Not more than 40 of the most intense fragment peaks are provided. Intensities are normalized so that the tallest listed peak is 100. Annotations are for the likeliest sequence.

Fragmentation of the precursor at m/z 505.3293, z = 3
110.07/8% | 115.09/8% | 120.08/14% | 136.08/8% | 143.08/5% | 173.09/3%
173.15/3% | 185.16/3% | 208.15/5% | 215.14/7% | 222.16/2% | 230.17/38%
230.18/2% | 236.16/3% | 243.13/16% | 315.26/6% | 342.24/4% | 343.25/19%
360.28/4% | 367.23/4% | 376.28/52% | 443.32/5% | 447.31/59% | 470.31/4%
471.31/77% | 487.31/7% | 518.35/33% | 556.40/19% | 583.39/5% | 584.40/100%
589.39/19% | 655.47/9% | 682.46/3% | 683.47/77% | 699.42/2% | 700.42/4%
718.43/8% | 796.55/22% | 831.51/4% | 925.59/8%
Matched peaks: 115.09 [internal AA-CO] | 143.08 [internal AA] | 215.14 [internal LE-CO] | 230.17 [tag ion] | 243.13 [internal LE] | 315.26 [a1] | 343.25 [b1] | 376.28 [y1] | 443.32 [a2] | 447.31 [y2] | 471.31 [b2] | 518.35 [y3] | 556.40 [a3] | 584.40 [b3] | 589.39 [y4] | 655.47 [a4] | 683.47 [b4] | 700.42 [y5-H2O] | 718.43 [y5] | 796.55 [b5] | 831.51 [y6] | 925.59 [b6]
Interpretation: [+229.1629]-LQLVLEAAAK[+229.1629] [firm, 99%]
Calculated monoisotopic mass: 1512.9645 Da | Share of listed intensity explained: 87% | Cleavages seen: 9 of 9 | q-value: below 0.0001 | From protein: Serine/Arginine-related protein 53 (RSRC1, Q96IZ7) | Species: Homo sapiens | Order taken from the database: none

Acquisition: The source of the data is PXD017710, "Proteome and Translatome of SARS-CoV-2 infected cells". The sample is from Homo sapiens. The proteins underwent trypsin digestion. The fragmentation method was HCD, and the measurements were made on Q Exactive HF.